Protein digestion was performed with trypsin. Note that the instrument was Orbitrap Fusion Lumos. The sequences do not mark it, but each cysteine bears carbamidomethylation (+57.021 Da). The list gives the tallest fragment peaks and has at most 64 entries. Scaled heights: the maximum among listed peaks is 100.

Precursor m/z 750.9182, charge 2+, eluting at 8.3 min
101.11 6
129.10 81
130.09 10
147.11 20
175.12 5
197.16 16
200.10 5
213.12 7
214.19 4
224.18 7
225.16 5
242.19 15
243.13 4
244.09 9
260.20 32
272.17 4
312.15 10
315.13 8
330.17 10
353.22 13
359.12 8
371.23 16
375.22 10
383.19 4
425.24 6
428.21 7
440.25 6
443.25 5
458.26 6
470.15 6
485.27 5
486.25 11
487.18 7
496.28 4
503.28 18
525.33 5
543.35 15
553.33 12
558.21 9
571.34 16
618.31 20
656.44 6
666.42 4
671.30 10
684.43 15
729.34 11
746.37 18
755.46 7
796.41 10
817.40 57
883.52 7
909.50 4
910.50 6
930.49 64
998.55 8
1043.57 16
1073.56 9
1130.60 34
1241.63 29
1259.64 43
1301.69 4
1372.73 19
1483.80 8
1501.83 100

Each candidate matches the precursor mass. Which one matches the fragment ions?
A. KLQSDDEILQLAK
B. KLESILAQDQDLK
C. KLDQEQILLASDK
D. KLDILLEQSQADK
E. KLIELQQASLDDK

Select B (KLESILAQDQDLK).

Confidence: confident
Interpreted peaks: {"y_1": 147.11, "y_2": 260.20, "y_3": 375.22, "y_4": 503.28, "y_5": 618.31, "y_6": 746.37, "y_7": 817.40, "y_8": 930.49, "y_9": 1043.57, "y_10": 1130.60, "y_11": 1259.64, "y_12": 1372.73, "b_2": 242.19, "b_3": 371.23, "b_4": 458.26, "b_5": 571.34, "b_6": 684.43, "b_7": 755.46, "b_8": 883.52, "b_9": 998.55, "b_11": 1241.63, "y_1-H2O": 129.10, "y_1-NH3": 130.09, "y_4-H2O": 485.27, "y_4-NH3": 486.25, "y_6-NH3": 729.34, "b_2-H2O": 224.18, "b_2-NH3": 225.16, "b_3-H2O": 353.22, "b_4-H2O": 440.25, "b_5-H2O": 553.33, "b_6-H2O": 666.42, "a_1": 101.11, "a_2": 214.19, "a_5": 543.35, "a_6": 656.44, "int. AQ": 200.10, "int. LE": 243.13, "int. QD": 244.09, "int. LES-H2O": 312.15, "int. AQD": 315.13, "int. LES": 330.17, "int. DQD": 359.12, "int. LAQD": 428.21, "int. LESI": 443.25, "int. QDQD": 487.18}